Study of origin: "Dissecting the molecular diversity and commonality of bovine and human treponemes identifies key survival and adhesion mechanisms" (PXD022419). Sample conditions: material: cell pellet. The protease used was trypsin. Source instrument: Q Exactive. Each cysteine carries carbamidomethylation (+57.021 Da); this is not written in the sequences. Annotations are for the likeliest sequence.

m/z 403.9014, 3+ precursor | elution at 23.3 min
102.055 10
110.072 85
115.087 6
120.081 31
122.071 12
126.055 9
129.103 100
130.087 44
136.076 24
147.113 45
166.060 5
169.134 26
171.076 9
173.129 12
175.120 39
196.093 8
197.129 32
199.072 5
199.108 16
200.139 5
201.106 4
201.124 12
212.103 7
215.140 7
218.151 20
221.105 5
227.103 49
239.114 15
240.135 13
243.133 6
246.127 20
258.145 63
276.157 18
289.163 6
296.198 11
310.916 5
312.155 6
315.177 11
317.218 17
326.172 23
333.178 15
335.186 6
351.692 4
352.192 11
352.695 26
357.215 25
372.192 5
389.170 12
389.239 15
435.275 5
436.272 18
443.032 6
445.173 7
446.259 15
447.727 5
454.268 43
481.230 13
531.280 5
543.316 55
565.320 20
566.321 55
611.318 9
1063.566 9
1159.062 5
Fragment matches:
m/z 102.055: immonium E
m/z 129.103: y1-18
m/z 130.087: y1-17
m/z 147.113: y1
m/z 200.139: y2-18
m/z 201.124: y2-17
m/z 218.151: y2
m/z 240.135: b2-18
m/z 258.145: b2
m/z 296.198: internal PVV
m/z 317.218: y3
m/z 326.172: internal EPV
m/z 446.259: y4
m/z 454.268: b4
m/z 543.316: y5
m/z 1063.566: b10
Peptide candidates:
1. KEPVVNPEVAK: 99%
Formula: C54H92N14O17 | Calculated mass: 1208.6765 Da | Mass error: +4.9 ppm | Protein: Tetratricopeptide repeat protein (FUT82_13950, A0A0B7GUY7) | Location: 218-228 | Neutral mass: 1208.682 Da | Residues whose order the peaks leave open: K1-E2, P3-V4, V5-N6